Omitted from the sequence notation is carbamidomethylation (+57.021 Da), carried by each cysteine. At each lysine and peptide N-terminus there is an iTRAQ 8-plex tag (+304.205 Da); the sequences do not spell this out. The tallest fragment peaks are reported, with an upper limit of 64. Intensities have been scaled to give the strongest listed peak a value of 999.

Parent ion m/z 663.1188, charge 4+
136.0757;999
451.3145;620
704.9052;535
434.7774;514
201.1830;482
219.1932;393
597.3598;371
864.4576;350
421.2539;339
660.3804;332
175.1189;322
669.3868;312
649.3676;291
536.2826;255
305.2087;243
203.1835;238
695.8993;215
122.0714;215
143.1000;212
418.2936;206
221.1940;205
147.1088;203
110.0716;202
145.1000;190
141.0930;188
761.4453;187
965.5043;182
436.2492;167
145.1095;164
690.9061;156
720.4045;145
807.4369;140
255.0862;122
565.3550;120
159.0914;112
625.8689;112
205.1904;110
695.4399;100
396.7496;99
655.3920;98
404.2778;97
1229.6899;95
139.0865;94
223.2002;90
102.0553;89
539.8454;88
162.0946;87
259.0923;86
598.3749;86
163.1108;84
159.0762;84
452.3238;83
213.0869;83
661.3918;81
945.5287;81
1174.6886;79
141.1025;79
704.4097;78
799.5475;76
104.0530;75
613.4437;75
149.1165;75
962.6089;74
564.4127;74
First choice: MKPLDGSALYTGSALDFVR
Confidence: 99%
Modifications: only the fixed ones
Chemical formula: C105[13C]14H193N29[15N]2O34S
Calculated mass: 2648.4457 Da
Precursor error: +0.1 ppm
Share of listed intensity explained: 48%
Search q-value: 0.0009
Organism: Homo sapiens
Measured neutral mass: 2648.446 Da
Residues the ladder does not order: P3-L4, F17-V18
Matched peaks:
136.0757  Y immonium
704.9052  b8^2
434.7774  b2^2
597.3598  b5^2
864.4576  y8
421.2539  y3
660.3804  b7-18^2
175.1189  y1
669.3868  b7^2
649.3676  y5
536.2826  y4
695.8993  b8-18^2
761.4453  b9^2
965.5043  y9
436.2492  b1
720.4045  y6
807.4369  y7
625.8689  b6^2
539.8454  b4^2
159.0762  int SA
104.0530  M immonium

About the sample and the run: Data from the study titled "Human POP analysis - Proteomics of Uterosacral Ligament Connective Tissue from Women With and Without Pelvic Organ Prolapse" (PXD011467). Organism: Homo sapiens. Digested with trypsin. The instrument in this experiment was Q Exactive.